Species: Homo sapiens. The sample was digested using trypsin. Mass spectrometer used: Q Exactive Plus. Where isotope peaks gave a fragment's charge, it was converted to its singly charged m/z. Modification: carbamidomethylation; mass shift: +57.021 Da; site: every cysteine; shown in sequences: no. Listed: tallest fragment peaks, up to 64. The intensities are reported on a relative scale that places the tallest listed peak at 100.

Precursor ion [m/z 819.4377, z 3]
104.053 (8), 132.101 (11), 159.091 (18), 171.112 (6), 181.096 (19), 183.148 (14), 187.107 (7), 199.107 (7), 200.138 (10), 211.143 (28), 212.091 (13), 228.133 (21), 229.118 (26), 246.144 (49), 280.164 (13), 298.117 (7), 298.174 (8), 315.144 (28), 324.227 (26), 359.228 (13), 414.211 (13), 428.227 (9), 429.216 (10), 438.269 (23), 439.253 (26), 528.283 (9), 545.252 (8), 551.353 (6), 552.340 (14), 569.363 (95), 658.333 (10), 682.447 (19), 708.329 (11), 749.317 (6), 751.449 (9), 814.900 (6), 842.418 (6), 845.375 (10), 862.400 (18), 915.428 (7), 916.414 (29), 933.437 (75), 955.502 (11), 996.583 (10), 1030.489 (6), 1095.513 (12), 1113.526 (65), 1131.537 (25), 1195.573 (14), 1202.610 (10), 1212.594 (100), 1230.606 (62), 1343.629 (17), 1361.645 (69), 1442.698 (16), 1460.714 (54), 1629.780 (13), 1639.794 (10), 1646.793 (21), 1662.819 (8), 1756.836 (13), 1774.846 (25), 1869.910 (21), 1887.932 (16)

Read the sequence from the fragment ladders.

Precursor (3+) at m/z 819.4377: neutral mass 2455.291 Da.

y-ion ladder, read starting at the C-terminus, from H2O plus a proton (19.018):
y1 132.101: +113.083 = L/I
y2 246.144: +114.043 = N
y3 359.228: +113.084 = L/I
y5 569.363: +210.135 = tentatively L/I + P, order unknown
y6 682.447: +113.084 = L/I
y8 996.583: +314.136 = tentatively Q + W, order unknown
The last y ion falls 1459.72 short of MH+, which corresponds to an unread stretch

b series from the N-terminal end, starting value H+ (1.007):
b 749.317: +748.310 = an unread stretch
b 862.400: +113.083 = L/I
b 933.437: +71.037 = A
b 1030.489: +97.052 = P
b 1131.537: +101.048 = T
b 1230.606: +99.069 = V
b 1361.645: +131.039 = M
b 1460.714: +99.069 = V
b 1646.793: +186.079 = W
b 1774.846: +128.053 = Q
b 1887.932: +113.086 = L/I

These singly charged ions give only part of the sequence: <748.310>LAPTVMVWQL<210.135>LNL. Each L may be isoleucine.

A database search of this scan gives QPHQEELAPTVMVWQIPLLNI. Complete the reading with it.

Gap 748.310 -> QPHQEE (748.314)
Gap 210.135 -> PL (210.137)
The whole peptide comes to 2455.293 Da, against 2455.291 measured.

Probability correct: 99%
Assigned peaks: 104.053 [Imm-M] | 132.101 [y1+] | 159.091 [Imm-W] | 171.112 [internal-PT-CO] | 181.096 [internal-PT-H2O] | 183.148 [internal-IP-CO] | 199.107 [internal-PT] | 211.143 [internal-IP] | 228.133 [y2-H2O+] | 229.118 [y2-NH3+] | 246.144 [y2+] | 280.164 [internal-PTV-H2O] | 298.174 [internal-PTV] | 315.144 [internal-WQ] | 324.227 [internal-IPL] | 359.228 [y3+] | 414.211 [internal-VWQ] | 428.227 [internal-WQI] | 429.216 [internal-PTVM] | 438.269 [internal-PLLN] | 528.283 [internal-PTVMV] | 545.252 [internal-MVWQ] | 552.340 [y5-NH3+] | 569.363 [y5+] | 682.447 [y6+] | 749.317 [b6+] | 814.900 [b14-H2O++] | 845.375 [b7-NH3+] | 862.400 [b7+] | 915.428 [b8-H2O+] | 916.414 [b8-NH3+] | 933.437 [b8+] | 996.583 [y8+] | 1030.489 [b9+] | 1113.526 [b10-H2O+] | 1131.537 [b10+] | 1202.610 [a11+] | 1212.594 [b11-H2O+] | 1230.606 [b11+] | 1343.629 [b12-H2O+] | 1361.645 [b12+] | 1442.698 [b13-H2O+] | 1460.714 [b13+] | 1646.793 [b14+] | 1756.836 [b15-H2O+] | 1774.846 [b15+] | 1869.910 [b16-H2O+] | 1887.932 [b16+]